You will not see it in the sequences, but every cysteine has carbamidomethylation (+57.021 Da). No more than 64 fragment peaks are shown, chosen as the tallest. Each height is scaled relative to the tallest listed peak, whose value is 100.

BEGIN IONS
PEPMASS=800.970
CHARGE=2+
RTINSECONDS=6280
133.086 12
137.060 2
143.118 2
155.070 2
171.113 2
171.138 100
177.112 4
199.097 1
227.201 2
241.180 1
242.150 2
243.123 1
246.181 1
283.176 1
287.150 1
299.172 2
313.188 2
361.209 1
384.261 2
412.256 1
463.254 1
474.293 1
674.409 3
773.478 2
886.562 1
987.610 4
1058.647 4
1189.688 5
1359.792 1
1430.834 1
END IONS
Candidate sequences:
#1 AVAGLMATLVSLLDVK, probability 0.99
Modifications: none; Molecular formula: C72H129N17O21S; Monoisotopic mass: 1599.9270 Da; Share of listed intensity explained: 21%; Bond coverage: 12 of 15; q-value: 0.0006; Protein: 26S proteasome non-ATPase regulatory subunit 2 (Rpn1, Q9VW54); Protein positions: 803-818; Species: Drosophila melanogaster; Observed mass: 1599.925 Da; Specificity: one end was not made by the enzyme; Residues whose order the peaks leave open: A1-V2, S11-L12, V15-K16
Fragment matches:
y2: 246.181
y3: 361.209
y4: 474.293
y6: 674.409
y7: 773.478
y8: 886.562
y9: 987.610
y10: 1058.647
y11: 1189.688
y13: 1359.792
y14: 1430.834
b2: 171.113
b3: 242.150
b4: 299.172
b5: 412.256
a2: 143.118
a5: 384.261

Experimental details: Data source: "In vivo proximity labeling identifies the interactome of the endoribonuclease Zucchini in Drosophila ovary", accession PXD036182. The sample was sourced from Drosophila melanogaster. Sample conditions: material: ovary; genotype: transgenic Zucchini-TurboID; treatment: bait: Zucchini-TurboID; extract: streptavidin-enriched biotinylated peptides. Protein cleavage by trypsin. Setup: Orbitrap Eclipse, HCD.